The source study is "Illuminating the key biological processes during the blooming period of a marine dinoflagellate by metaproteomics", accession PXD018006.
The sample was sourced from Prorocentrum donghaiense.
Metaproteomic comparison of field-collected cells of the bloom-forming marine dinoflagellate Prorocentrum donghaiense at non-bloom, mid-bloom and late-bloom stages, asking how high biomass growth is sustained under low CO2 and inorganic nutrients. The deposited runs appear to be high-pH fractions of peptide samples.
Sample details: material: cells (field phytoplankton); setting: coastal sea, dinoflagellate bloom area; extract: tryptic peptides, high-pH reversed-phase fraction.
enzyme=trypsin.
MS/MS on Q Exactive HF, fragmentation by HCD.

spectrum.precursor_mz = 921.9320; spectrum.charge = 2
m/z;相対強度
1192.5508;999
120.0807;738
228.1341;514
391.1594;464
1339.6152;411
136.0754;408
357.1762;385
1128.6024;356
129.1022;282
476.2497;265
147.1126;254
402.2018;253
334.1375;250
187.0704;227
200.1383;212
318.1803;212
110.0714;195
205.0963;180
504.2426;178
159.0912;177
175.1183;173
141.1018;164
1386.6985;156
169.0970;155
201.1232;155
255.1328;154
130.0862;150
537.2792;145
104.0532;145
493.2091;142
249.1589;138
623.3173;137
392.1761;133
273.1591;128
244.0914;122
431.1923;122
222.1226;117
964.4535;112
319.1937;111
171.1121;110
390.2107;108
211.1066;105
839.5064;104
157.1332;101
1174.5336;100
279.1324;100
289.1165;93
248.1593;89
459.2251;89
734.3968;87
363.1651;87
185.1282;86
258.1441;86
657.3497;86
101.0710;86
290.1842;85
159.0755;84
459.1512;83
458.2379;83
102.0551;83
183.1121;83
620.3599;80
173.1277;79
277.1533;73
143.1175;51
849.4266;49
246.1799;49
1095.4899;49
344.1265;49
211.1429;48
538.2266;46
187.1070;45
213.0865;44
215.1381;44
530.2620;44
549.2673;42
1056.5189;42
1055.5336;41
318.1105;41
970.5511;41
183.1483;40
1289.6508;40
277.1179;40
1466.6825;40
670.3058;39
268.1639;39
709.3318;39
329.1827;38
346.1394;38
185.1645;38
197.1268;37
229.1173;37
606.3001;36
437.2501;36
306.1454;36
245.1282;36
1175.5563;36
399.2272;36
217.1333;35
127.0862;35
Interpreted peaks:
- imm E, 102.0551
- imm M, 104.0532
- imm F, 120.0807
- y1-H2O, 129.1022
- y1-NH3, 130.0862
- y1, 147.1126
- a2, 159.0755
- b2, 187.0704
- y2, 248.1593
- a3, 306.1454
- internal FGI, 318.1803
- y3, 319.1937
- b3, 334.1375
- internal PMD, 344.1265
- a4, 363.1651
- b4, 391.1594
- internal PMDD, 459.1512
- a5, 476.2497
- b5, 504.2426
- y6, 620.3599
- y12++, 670.3058
- y7, 734.3968
- y8, 849.4266
- y9, 964.4535
- y10, 1095.4899
- y11-H2O, 1174.5336
- y11, 1192.5508
- y12, 1339.6152
Peptide candidates:
1. GEFGIFPMDDNSTLATK (confidence 0.99)
Modifications: none; Elemental formula: C81H123N19O28S; Theoretical neutral mass: 1841.8506 Da; Error: -0.6 ppm; Explained intensity: 43%; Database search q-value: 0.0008; Precursor neutral mass: 1841.849 Da